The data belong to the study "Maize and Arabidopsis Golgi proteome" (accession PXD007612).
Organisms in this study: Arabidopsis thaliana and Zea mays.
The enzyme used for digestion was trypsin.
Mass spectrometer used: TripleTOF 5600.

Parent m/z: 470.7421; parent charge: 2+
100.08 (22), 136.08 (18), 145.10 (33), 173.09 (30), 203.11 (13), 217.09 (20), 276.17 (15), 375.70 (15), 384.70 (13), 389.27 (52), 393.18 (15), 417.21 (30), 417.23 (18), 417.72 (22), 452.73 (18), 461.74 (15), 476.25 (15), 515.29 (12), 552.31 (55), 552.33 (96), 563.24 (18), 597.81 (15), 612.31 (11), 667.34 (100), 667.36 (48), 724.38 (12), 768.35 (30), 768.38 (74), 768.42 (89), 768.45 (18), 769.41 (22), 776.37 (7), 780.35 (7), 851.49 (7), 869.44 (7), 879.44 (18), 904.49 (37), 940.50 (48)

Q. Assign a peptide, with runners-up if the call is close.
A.
  ATTDYITR [99%]

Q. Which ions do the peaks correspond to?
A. 145.10 = a2, 173.09 = b2, 276.17 = y2, 375.70 = y6-H2O^2+, 384.70 = y6^2+, 461.74 = p-H2O^2+, 667.34 = y5, 768.38 = y6, 869.44 = y7

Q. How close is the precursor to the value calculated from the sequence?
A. Against the calculated m/z of 470.7404, the error is +3.7 ppm.

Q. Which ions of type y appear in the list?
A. y2, y5, y6 and y7.

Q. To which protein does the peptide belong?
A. RNA recognition water-stress protein1 (LOC541976, A0A096Q2M8, Zea mays), residues 588 to 595 (not unique: other genes encoding it, 2).

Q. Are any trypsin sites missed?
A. Zero missed sites.